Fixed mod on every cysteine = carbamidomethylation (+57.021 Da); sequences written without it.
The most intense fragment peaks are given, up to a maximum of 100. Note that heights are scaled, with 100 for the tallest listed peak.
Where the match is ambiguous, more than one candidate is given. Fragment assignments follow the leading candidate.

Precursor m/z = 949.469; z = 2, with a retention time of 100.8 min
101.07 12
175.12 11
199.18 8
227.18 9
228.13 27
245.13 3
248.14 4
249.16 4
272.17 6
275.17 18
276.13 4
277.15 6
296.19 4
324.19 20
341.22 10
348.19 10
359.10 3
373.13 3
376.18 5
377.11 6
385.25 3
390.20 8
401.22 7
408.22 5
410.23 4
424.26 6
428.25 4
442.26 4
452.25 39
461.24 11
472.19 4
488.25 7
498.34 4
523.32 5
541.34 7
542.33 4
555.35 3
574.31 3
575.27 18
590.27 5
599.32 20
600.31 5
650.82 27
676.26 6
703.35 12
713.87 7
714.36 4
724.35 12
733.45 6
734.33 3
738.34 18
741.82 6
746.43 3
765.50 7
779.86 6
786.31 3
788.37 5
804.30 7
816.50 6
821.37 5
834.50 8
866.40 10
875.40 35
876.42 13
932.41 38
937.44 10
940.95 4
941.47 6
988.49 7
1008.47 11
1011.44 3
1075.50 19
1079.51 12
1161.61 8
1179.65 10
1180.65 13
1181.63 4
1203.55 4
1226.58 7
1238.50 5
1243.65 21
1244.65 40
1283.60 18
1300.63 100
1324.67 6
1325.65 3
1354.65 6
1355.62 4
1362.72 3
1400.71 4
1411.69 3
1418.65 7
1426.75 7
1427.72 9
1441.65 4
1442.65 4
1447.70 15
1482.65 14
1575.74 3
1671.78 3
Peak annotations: 175.12: y(1) +R | 575.27: y(5) | 703.35: y(7) +GA | 866.40: y(8) +Y | 937.44: y(9) +A | 1008.47: y(10) +A | 1079.51: y(11) +A | 1226.58: y(12) +F | 1283.60: y(13) +G | 1354.65: y(14) +A | 1441.65: y(15) +S | 1671.78: y(17) +TE | 227.18: b(2) +LL | 199.18: a(2) | 940.95: precursor-17^2 | 1442.65: y(15) M+1
Best hit: LLTESAGFAAAYGAGDLDR
Probability correct: 90%
Modified residues: none | Formula: C83H128N22O29 | Calculated mass: 1896.9218 Da | Share of listed intensity explained: 15% | Backbone bonds with an ion: 12 of 18 | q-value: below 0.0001 | Observed mass: 1896.923 Da | Order not shown by the fragments: T3-E4, G13-A14, G15-D18

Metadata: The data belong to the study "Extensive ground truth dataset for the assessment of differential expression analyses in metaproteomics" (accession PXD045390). Proteins were cut into peptides with trypsin. Spectra from Orbitrap Exploris 480, fragmentation method HCD.